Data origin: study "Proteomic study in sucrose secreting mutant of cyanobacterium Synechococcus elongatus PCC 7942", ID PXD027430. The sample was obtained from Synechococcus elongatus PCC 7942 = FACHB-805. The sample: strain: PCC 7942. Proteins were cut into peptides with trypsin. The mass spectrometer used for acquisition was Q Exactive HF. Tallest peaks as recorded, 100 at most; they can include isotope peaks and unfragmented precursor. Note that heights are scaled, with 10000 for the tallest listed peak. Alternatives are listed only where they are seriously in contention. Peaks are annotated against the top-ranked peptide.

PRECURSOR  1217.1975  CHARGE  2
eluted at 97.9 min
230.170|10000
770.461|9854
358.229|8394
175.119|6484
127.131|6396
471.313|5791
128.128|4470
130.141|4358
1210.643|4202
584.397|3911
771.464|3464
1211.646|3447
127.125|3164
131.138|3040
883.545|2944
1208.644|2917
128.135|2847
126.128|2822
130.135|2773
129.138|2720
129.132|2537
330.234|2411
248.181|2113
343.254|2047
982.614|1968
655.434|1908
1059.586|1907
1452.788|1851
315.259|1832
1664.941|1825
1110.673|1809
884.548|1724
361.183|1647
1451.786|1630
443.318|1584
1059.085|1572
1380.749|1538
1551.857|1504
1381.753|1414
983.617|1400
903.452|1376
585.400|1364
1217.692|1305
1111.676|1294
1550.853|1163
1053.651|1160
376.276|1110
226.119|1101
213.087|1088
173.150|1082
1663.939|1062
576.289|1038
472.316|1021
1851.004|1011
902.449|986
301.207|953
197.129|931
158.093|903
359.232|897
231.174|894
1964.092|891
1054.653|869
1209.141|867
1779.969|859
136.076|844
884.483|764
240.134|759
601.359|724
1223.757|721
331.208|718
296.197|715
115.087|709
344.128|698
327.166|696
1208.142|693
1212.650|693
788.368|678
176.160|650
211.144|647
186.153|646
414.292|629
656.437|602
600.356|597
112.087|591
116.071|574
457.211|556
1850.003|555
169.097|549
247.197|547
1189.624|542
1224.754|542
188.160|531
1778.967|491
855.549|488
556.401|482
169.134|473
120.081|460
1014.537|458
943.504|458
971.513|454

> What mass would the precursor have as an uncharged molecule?
That works out to 2432.380 Da: (m/z − 1.00728) × 2.

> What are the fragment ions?
230.17 → cleaved tag
770.46 → b(5)
358.23 → b(1)
175.12 → y(1)
127.13 → tag reporter
471.31 → b(2)
128.13 → tag reporter
130.14 → tag reporter
1210.64 → y(12)
584.40 → b(3)
771.46 → b(5) isotope
1211.65 → y(12) isotope
127.13 → tag reporter
131.14 → tag reporter
883.55 → b(6)
128.14 → tag reporter
126.13 → tag reporter
130.14 → tag reporter
129.14 → tag reporter
129.13 → tag reporter
330.23 → a(1)
982.61 → b(7)
655.43 → b(4)
1452.79 → y(15) isotope
1664.94 → y(17) isotope
1110.67 → b(9)
884.55 → b(6) isotope
361.18 → y(3)
1451.79 → y(15)
443.32 → a(2)
1380.75 → y(14)
1551.86 → y(16) isotope
1381.75 → y(14) isotope
983.62 → b(7) isotope
585.40 → b(3) isotope
1111.68 → b(9) isotope
1550.85 → y(16)
1053.65 → b(8)
1663.94 → y(17)
472.32 → b(2) isotope
1851.00 → y(19) isotope
197.13 → internal PV
158.09 → y(1)-NH3
359.23 → b(1) isotope
231.17 → cleaved tag isotope
1054.65 → b(8) isotope
1779.97 → y(18) isotope
884.48 → y(8)
240.13 → internal PAA
1223.76 → b(10)
296.20 → internal PVV
327.17 → internal PAAS
1212.65 → y(12) 2nd isotope
211.14 → internal IP
656.44 → b(4) isotope
112.09 → imm(R-NH3)
1850.00 → y(19)
169.10 → internal PA
1224.75 → b(10) isotope
1778.97 → y(18)
855.55 → a(6)
556.40 → a(3)
169.13 → internal PV-CO
971.51 → y(9)

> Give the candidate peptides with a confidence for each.
(+229.16)-QILADIVAGIPAASPVVVEADR
Posterior probability: 99%

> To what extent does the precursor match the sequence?
Calculation gives m/z 1217.1994, hence an error of -1.5 ppm.